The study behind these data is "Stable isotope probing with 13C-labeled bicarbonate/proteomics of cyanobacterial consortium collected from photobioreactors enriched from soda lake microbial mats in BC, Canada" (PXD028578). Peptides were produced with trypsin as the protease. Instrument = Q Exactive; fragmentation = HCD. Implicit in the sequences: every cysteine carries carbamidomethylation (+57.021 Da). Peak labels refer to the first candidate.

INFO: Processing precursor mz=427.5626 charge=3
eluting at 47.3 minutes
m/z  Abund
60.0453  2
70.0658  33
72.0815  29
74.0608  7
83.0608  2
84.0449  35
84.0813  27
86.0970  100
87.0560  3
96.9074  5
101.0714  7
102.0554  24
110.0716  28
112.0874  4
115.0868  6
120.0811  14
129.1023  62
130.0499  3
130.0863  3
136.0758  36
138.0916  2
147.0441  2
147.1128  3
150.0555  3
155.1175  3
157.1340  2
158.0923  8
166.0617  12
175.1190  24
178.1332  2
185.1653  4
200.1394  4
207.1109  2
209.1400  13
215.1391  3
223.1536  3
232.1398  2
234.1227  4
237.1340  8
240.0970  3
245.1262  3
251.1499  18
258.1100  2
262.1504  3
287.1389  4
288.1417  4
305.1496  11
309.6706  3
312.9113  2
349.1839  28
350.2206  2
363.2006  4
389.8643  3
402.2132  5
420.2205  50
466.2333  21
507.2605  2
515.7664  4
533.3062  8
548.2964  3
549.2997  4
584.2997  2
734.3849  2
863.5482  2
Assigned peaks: 175.1190 [y1], 232.1398 [y2], 309.6706 [y5^2+], 466.2333 [y8^2+], 515.7664 [y9^2+], 584.2997 [y10^2+], 389.8643 [y10^3+], 251.1499 [b2], 350.2206 [b3], 158.0923 [y1-NH3], 507.2605 [y9-NH3^2+], 223.1536 [a2], 70.0658 [imm P], 72.0815 [imm V], 74.0608 [imm T], 84.0449 [imm E-H2O], 86.0970 [imm L/I], 102.0554 [imm E], 110.0716 [imm H], 112.0874 [imm R-NH3]
Top hit: IHVPTDRETGR, 0.95
Modified residues: none | Monoisotopic mass: 1279.6633 Da | Error: +2.1 ppm | Bonds covered: 6 of 10 | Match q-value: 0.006 | Neutral mass: 1279.666 Da | Order taken from the database: P4-D6, R7-T9